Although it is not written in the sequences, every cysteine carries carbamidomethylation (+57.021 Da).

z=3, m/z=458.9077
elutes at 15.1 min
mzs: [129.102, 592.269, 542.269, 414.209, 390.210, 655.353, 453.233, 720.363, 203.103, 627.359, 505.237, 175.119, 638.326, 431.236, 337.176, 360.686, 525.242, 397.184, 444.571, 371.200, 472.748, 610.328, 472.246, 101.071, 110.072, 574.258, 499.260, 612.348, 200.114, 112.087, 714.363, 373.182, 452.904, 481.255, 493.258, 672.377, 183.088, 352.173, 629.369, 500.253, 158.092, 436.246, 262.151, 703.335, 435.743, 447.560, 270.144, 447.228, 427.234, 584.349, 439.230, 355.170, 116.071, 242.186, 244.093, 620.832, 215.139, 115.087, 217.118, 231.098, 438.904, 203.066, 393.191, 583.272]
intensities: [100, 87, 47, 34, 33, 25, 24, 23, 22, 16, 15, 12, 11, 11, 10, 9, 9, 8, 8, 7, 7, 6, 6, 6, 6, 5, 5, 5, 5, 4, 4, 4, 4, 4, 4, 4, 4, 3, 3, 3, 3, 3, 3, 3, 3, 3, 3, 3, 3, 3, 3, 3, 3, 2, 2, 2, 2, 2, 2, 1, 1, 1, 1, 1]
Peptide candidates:
1. [+43.0058]-RVDQLKSDQSR: 99%
PTMs: carbamylation on the N-terminus
Elemental formula: C54H95N21O21
Calculated monoisotopic mass: 1373.7011 Da
Cleavages seen: 9 of 10
From protein: Keratin, type II cytoskeletal 1 (KRT1, P04264)
Neutral mass: 1373.701 Da
Assignments: y1 = 175.119, y2 = 262.151, y3 = 390.210, y4 = 505.237, y5 = 592.269, y6 = 720.363, y6²⁺ = 360.686, y8²⁺ = 481.255, b1 = 200.114, b3 = 414.209, b4 = 542.269, b5 = 655.353, b7²⁺ = 435.743, b8²⁺ = 493.258, y1-NH3 = 158.092, y3-NH3 = 373.182, y5-H2O = 574.258, y6-NH3 = 703.335, y6-NH3²⁺ = 352.173, y8-H2O²⁺ = 472.246, y8-NH3²⁺ = 472.748, b3-NH3 = 397.184, b4-NH3 = 525.242, b5-NH3 = 638.326, b7-NH3²⁺ = 427.234, a5 = 627.359, p-H2O³⁺ = 452.904, p-NH3³⁺ = 453.233, internal SD = 203.066, internal LK = 242.186, internal DQ = 244.093, immonium Q = 101.071, immonium R-NH3 = 112.087, b7²⁺ 13C = 436.246

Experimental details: organism=Homo sapiens. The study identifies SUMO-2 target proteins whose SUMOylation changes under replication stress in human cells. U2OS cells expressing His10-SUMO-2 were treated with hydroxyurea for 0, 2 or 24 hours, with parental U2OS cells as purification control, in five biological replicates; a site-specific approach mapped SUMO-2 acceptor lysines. The proteins were cleaved with trypsin. Ion dissociation was performed by HCD.